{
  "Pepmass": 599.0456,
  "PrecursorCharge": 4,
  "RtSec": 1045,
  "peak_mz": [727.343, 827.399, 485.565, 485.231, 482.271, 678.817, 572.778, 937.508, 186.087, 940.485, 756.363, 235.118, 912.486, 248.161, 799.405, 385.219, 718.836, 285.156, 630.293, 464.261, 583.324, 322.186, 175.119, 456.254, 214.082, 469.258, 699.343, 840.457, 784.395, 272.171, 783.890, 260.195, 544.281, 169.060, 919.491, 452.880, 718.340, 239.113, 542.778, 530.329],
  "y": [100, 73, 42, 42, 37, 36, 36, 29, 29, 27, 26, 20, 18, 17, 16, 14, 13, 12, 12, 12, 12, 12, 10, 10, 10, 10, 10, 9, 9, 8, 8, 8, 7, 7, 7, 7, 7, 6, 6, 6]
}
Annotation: 175.12 [y1 +R]; 322.19 [y2 +F]; 572.78 [y9^2]; 630.29 [y10^2 +D]; 678.82 [y11^2 +P]; 452.88 [y11^3]; 727.34 [y12^2 +P]; 485.23 [y12^3]; 783.89 [y13^2 +L]; 456.25 [b4]; 699.34 [b6 +QD]; 756.36 [b7 +G]; 827.40 [b8 +A]; 940.49 [b9 +L]; 718.34 [y12-H2O^2]; 718.84 [y12-NH3^2]; 799.41 [a8]; 912.49 [a9]; 485.57 [y12^3 isotope]; 784.40 [y13^2 isotope]
Best hit: RVAEQDGALPPDHAEAEREFR, probability 99%
Modifications: none | Calculated monoisotopic mass: 2392.1520 Da | Precursor mass error: +0.5 ppm | Share of listed intensity explained: 66% | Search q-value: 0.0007 | Taxon: Caulobacter vibrioides | Precursor neutral mass: 2392.153 Da | Stretches of unproven order: R1-E4, Q5-D6, H13-E19

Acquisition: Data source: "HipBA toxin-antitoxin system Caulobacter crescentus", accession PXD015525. Organism: Caulobacter vibrioides NA1000. Sample details: strain: NA1000; material: cells; genotype: wild type; time: exponential phase; medium: PYE; extract: SCX fraction, IMAC phosphopeptide enrichment. Peptides were produced with trypsin as the protease. Tandem mass spectra were obtained on Q Exactive by means of HCD fragmentation.